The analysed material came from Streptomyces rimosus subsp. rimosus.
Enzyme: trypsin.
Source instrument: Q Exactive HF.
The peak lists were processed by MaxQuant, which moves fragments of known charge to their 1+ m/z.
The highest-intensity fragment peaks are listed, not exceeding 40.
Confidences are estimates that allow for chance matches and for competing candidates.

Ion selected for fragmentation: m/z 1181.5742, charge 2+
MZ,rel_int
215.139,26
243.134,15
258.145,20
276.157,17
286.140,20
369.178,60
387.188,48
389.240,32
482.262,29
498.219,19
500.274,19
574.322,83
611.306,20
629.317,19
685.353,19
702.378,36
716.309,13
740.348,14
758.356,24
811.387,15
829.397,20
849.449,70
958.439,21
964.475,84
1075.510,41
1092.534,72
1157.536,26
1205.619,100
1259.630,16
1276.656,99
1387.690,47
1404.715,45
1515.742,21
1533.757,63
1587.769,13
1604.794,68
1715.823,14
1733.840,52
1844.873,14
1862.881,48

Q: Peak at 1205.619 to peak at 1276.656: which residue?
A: The match is alanine (A): gap 71.037, residue mass 71.037.

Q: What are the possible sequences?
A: GDITLEEAEQALQDFQGQLEK [99%]

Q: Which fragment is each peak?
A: 1205.619 y10+, 1276.656 y11+, 964.475 y8+, 574.322 y5+, 1092.534 y9+, 849.449 y7+, 1604.794 y14+, 1533.757 y13+, 369.178 b4-H2O+, 1733.840 y15+, 387.188 b4+, 1862.881 y16+, 1387.690 y12-NH3+, 1404.715 y12+, 1075.510 y9-NH3+, 702.378 y6+, 389.240 y3+, 482.262 b5-H2O+, 1157.536 b11+, 215.139 IT internal, 758.356 b7+, 958.439 b9+, 1515.742 y13-H2O+, 258.145 a3+, 829.397 b8+, 286.140 b3+, 611.306 b6-H2O+, 500.274 b5+, 629.317 b6+, 685.353 y6-NH3+, 276.157 y2+, 1259.630 y11-NH3+, 811.387 b8-H2O+, 243.134 LE internal, 740.348 b7-H2O+, 1715.823 y15-H2O+, 1844.873 y16-H2O+, 1587.769 y14-NH3+